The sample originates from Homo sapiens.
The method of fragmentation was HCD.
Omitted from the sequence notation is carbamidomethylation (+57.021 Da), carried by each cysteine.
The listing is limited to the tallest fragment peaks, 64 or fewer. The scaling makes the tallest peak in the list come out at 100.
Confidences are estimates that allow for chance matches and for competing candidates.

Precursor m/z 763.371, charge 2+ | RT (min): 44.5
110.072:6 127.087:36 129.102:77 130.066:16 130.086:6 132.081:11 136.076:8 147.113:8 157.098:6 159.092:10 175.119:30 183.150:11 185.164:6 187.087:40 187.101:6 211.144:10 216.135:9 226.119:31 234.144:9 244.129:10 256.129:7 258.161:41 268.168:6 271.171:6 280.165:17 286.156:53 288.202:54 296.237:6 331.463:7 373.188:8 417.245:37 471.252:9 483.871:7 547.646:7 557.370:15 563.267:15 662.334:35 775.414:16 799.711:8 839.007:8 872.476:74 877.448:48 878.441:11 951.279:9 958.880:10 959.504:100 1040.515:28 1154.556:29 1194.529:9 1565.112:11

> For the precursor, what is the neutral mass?
It comes to 1524.727 Da, via (m/z − 1.00728) × 2.

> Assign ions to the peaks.
immonium Y: 136.076
y1: 175.119
y2: 288.202
y3: 417.245
y7: 877.448
y8: 1040.515
y9: 1154.556

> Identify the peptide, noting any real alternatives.
AGDKNYITMDELR - 99%

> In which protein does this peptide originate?
Alpha-actinin-1 (ACTN1, P12814), residues 837 to 849.

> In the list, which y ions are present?
y1, y2, y3, y7, y8 and y9.

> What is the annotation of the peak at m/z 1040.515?
The annotation at m/z 1040.515 is y8, which stands for the last 8 residues (YITMDELR), charge 1+.